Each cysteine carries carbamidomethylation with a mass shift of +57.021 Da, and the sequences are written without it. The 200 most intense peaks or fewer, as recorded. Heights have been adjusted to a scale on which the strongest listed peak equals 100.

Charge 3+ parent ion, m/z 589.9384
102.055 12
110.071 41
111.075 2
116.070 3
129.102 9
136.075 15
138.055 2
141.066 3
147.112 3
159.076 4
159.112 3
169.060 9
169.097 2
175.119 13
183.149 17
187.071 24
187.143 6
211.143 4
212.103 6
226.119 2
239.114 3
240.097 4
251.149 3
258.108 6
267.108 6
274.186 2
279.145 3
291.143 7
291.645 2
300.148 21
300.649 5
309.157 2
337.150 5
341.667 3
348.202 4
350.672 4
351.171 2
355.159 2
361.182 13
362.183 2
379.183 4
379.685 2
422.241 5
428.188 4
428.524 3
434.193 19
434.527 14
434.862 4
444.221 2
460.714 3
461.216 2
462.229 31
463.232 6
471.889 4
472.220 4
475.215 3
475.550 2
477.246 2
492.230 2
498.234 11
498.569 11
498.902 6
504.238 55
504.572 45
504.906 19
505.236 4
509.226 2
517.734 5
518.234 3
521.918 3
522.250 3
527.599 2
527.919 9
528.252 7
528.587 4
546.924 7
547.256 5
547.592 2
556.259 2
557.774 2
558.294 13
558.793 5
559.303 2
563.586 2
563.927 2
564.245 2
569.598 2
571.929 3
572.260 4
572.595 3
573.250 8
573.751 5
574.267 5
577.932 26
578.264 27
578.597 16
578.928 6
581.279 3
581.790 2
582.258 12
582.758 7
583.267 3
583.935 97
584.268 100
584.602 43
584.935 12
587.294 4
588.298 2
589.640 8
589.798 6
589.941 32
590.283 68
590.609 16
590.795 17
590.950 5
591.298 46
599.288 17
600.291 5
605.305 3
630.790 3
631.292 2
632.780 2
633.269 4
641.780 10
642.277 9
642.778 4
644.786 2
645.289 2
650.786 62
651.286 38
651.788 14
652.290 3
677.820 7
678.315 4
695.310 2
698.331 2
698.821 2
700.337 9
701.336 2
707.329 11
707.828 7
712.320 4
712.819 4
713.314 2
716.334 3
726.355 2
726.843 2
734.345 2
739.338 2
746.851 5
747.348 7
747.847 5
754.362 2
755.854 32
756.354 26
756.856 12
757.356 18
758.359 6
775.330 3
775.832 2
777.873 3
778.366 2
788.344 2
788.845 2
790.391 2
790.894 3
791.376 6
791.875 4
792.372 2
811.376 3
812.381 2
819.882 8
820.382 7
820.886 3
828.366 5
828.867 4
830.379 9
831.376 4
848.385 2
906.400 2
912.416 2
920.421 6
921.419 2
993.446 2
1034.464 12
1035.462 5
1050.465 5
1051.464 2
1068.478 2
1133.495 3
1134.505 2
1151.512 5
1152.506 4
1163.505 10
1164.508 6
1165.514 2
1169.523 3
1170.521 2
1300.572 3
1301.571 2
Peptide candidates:
* EGAPIHENYGTHTGER (99%)
Mods: none
Calculated monoisotopic mass: 1766.7972 Da
Explained intensity: 70%
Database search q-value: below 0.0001
Neutral mass: 1766.793 Da
Residues the ladder does not order: G14-E15
Ion assignments: {"175.119": "y1", "361.182": "y3", "462.229": "y4", "599.288": "y5", "300.148": "y5^2", "700.337": "y6", "350.672": "y6^2", "379.183": "y7^2", "920.421": "y8", "460.714": "y8^2", "1034.464": "y9", "517.734": "y9^2", "1163.505": "y10", "582.258": "y10^2", "1300.572": "y11", "650.786": "y11^2", "707.329": "y12^2", "755.854": "y13^2", "504.238": "y13^3", "791.376": "y14^2", "527.919": "y14^3", "819.882": "y15^2", "546.924": "y15^3", "187.071": "b2", "258.108": "b3", "355.159": "b4", "605.305": "b6", "734.345": "b7", "848.385": "b8", "1068.478": "b10", "1169.523": "b11", "444.221": "y4-H2O", "581.279": "y5-H2O", "291.143": "y5-H2O^2", "341.667": "y6-H2O^2", "509.226": "y9-NH3^2", "573.250": "y10-H2O^2", "641.780": "y11-H2O^2", "698.821": "y12-NH3^2", "746.851": "y13-H2O^2", "747.348": "y13-NH3^2", "811.376": "y15-NH3^2", "169.060": "b2-H2O", "240.097": "b3-H2O", "337.150": "b4-H2O", "587.294": "b6-H2O", "716.334": "b7-H2O", "830.379": "b8-H2O", "993.446": "b9-H2O", "1050.465": "b10-H2O", "1151.512": "b11-H2O", "644.786": "b12-H2O^2", "695.310": "b13-H2O^2", "788.344": "b15-H2O^2", "102.055": "a1", "159.076": "a2", "583.935": "parent-H2O^3", "589.941": "parent^3", "169.097": "internal AP", "183.149": "internal PI-CO", "211.143": "internal PI", "226.119": "internal GAP", "239.114": "internal TH", "251.149": "internal IH", "267.108": "internal HE", "348.202": "internal PIH", "477.246": "internal PIHE", "110.071": "immonium H", "136.075": "immonium Y", "111.075": "immonium H M+1", "291.645": "y5-H2O^2 M+1", "300.649": "y5^2 M+1", "351.171": "y6^2 M+1", "362.183": "y3 M+1", "379.685": "y7^2 M+1", "461.216": "y8^2 M+1", "463.232": "y4 M+1", "504.572": "y13^3 M+1", "504.906": "y13^3 M+2", "505.236": "y13^3 M+3", "518.234": "y9^2 M+1", "528.252": "y14^3 M+1", "528.587": "y14^3 M+2", "547.256": "y15^3 M+1", "547.592": "y15^3 M+2", "573.751": "y10-H2O^2 M+1", "582.758": "y10^2 M+1", "584.268": "parent-H2O^3 M+1", "584.602": "parent-H2O^3 M+2", "584.935": "parent-H2O^3 M+3", "588.298": "b6-H2O M+1", "600.291": "y5 M+1", "642.277": "y11-H2O^2 M+1", "642.778": "y11-H2O^2 M+2", "645.289": "b12-H2O^2 M+1", "651.286": "y11^2 M+1", "651.788": "y11^2 M+2", "652.290": "y11^2 M+3", "701.336": "y6 M+1", "707.828": "y12^2 M+1", "747.847": "y13-NH3^2 M+1", "756.354": "y13^2 M+1", "756.856": "y13^2 M+2", "757.356": "y13^2 M+3", "788.845": "b15-H2O^2 M+1", "791.875": "y14^2 M+1", "792.372": "y14^2 M+2", "820.382": "y15^2 M+1", "820.886": "y15^2 M+2", "831.376": "b8-H2O M+1", "921.419": "y8 M+1", "1035.462": "y9 M+1", "1051.464": "b10-H2O M+1", "1152.506": "b11-H2O M+1", "1164.508": "y10 M+1", "1165.514": "y10 M+2", "1170.521": "b11 M+1", "1301.571": "y11 M+1"}

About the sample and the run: Peptides were produced with trypsin as the protease. Spectra were recorded on Orbitrap Exploris 480 using HCD fragmentation.